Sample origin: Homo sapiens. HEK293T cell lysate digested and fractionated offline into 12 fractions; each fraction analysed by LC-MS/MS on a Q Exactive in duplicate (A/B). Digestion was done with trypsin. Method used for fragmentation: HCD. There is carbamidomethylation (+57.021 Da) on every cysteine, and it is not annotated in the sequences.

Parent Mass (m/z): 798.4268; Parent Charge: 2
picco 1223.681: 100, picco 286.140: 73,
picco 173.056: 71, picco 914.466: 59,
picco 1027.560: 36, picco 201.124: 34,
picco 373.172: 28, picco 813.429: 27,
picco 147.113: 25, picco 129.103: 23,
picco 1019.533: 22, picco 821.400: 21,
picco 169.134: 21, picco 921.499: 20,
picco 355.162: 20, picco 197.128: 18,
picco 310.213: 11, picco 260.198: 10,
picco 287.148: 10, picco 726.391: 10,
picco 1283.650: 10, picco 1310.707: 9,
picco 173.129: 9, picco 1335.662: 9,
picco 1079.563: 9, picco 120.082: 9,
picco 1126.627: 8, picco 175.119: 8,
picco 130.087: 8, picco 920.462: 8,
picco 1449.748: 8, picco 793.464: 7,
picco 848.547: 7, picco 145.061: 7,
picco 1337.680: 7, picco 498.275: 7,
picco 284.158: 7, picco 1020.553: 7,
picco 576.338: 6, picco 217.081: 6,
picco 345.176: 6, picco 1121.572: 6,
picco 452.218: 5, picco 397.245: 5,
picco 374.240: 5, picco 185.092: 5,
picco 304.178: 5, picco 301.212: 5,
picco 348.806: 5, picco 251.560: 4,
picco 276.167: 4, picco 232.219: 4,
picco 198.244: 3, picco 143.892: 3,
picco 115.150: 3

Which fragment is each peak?
175.119 [y1 +R], 498.275 [y4 +HSV], 726.391 [y6 +EV], 813.429 [y7 +S], 914.466 [y8 +T], 1027.560 [y9 +L], 1126.627 [y10 +V], 1223.681 [y11 +P], 1310.707 [y12 +S], 173.056 [b1 +(+43.01)-E], 286.140 [b2 +L], 373.172 [b3 +S], 355.162 [b3-H2O], 452.218 [b4-H2O], 145.061 [a1], 345.176 [a3], 169.134 [internal PV-CO], 173.129 [internal LS-CO], 185.092 [internal SP], 197.128 [internal PV], 201.124 [internal LS], 217.081 [internal SE], 310.213 [internal PVL], 397.245 [internal LSPV]

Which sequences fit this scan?
1. (+43.01)-ELSPVLTSEVHSVR (confidence 0.99)